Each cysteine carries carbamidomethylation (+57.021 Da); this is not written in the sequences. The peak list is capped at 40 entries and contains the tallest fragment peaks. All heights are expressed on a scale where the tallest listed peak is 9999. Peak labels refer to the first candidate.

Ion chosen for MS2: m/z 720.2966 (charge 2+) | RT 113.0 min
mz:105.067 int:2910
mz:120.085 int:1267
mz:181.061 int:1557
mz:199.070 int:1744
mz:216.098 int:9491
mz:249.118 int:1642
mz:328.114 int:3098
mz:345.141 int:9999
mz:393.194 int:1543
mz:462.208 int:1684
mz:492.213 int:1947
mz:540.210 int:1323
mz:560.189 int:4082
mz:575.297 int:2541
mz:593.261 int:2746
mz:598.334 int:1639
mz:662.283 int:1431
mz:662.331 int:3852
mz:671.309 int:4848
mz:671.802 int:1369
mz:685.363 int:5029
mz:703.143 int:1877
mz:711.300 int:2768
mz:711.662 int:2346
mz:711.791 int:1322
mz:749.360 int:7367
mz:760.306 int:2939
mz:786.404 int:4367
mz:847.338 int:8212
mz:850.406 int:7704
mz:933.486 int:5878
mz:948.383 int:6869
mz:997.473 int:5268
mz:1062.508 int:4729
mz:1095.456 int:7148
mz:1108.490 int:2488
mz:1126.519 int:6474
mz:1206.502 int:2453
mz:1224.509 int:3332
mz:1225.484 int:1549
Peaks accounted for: y3 (393.194), y4 (560.189), y6 (760.306), y7 (847.338), y8 (948.383), y9 (1095.456), y10 (1224.509), b2 (216.098), b3 (345.141), b4 (492.213), b5 (593.261), y4-98 (462.208), y5-98 (575.297), y6-98 (662.331), y7-98 (749.360), y8-98 (850.406), y9-98 (997.473), y10-98 (1126.519), y10-18 (1206.502), b2-17 (199.070), b3-17 (328.114), b6-18 (662.283), precursor-98(2+) (671.309), precursor-18(2+) (711.300), precursor-17(2+) (711.791)
Candidates, best first:
* SQEFTSSIS(ph)M(ox)AR 0.99
Elemental formula: C55H91N16O25PS; Error: -0.9 ppm; Explained intensity: 74%; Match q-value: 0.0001; Measured neutral mass: 1438.579 Da; Order not fixed by the main ion series: S1-Q2, S7-I8, M10-R12

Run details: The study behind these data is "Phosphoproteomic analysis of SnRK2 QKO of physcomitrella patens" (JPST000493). Sample details: organism: Physcomitrella patens. Proteins were digested with trypsin. MS used: TripleTOF 5600.